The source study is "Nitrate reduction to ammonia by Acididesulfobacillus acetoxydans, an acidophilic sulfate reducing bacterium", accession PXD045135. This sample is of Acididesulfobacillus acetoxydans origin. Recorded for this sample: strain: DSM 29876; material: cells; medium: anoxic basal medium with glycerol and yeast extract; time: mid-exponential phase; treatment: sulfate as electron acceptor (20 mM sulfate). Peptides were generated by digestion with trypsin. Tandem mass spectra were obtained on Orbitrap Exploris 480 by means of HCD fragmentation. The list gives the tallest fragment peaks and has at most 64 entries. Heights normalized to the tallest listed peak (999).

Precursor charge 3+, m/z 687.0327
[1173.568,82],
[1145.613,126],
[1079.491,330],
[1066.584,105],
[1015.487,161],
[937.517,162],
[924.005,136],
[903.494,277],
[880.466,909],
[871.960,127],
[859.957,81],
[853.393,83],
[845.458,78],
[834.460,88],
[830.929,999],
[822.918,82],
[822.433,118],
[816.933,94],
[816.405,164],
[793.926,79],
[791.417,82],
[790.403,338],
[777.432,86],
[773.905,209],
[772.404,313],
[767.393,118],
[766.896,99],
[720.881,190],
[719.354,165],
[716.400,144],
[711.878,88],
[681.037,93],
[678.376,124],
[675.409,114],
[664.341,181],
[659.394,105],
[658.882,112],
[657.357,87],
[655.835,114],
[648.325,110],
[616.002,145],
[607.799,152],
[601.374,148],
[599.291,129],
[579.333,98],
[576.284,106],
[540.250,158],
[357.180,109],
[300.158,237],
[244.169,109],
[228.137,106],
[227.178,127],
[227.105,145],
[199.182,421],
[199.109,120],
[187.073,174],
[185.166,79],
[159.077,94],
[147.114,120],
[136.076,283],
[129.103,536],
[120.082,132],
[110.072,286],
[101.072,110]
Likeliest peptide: DAIVNDDDMIAALRSGRVK
Estimated probability: 90%
Chemical formula: C85H147N27O30S
Precursor mass error: +11.4 ppm
Intensity explained: 34%
Bonds covered: 8 of 18
Protein: D-3-phosphoglycerate dehydrogenase (DEACI_0272, A0A8S0XAA9)
Position in protein: 230-248
Protein's organism: Acididesulfobacillus acetoxydans
Stretches of unproven order: D1-A2, M9-V18
Marked peaks: y(1) +K 147.114; y(11) 2+ 601.374; y(12) 2+ +D 658.882; y(13) 2+ +D 716.400; y(14) 2+ +D 773.905; y(15) 2+ +N 830.929; y(16) 2+ +V 880.466; b(2) +DA 187.073; b(3) +I 300.158; y(1)-H2O 129.103; y(16)-NH3 2+ 871.960; a(2) 159.077